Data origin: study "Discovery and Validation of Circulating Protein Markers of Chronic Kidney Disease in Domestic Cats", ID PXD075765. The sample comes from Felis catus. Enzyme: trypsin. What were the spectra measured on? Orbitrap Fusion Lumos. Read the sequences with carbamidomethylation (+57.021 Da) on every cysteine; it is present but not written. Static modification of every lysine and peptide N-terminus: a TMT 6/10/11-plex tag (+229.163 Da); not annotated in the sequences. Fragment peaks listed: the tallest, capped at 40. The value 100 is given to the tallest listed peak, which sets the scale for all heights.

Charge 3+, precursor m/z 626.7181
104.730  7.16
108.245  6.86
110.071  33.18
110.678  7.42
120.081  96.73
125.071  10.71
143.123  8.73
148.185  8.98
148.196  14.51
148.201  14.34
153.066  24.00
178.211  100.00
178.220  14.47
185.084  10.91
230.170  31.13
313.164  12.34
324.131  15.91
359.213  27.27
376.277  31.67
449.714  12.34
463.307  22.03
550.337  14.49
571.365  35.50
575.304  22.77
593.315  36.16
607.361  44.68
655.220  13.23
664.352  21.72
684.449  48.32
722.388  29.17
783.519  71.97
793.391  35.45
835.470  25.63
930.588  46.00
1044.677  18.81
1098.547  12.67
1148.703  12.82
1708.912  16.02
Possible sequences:
1. LLDLVFLLDGSSK, probability 0.99
Chemical formula: C82[13C]8H150N16[15N]2O24
Bonds covered: 10 of 12
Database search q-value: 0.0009
Observed mass: 1877.132 Da
Peak assignments:
104.730  7.16 [?]
108.245  6.86 [?]
110.071  33.18 [?]
110.678  7.42 [?]
120.081  96.73 [imm(F)]
125.071  10.71 [?]
143.123  8.73 [?]
148.185  8.98 [?]
148.196  14.51 [?]
148.201  14.34 [?]
153.066  24.00 [?]
178.211  100.00 [?]
178.220  14.47 [?]
185.084  10.91 [?]
230.170  31.13 [cleaved tag]
313.164  12.34 [?]
324.131  15.91 [?]
359.213  27.27 [?]
376.277  31.67 [y1]
449.714  12.34 [?]
463.307  22.03 [y2]
550.337  14.49 [y3]
571.365  35.50 [b3]
575.304  22.77 [?]
593.315  36.16 [?]
607.361  44.68 [y4]
655.220  13.23 [?]
664.352  21.72 [?]
684.449  48.32 [b4]
722.388  29.17 [y5]
783.519  71.97 [b5]
793.391  35.45 [?]
835.470  25.63 [y6]
930.588  46.00 [b6]
1044.677  18.81 [?]
1098.547  12.67 [?]
1148.703  12.82 [?]
1708.912  16.02 [?]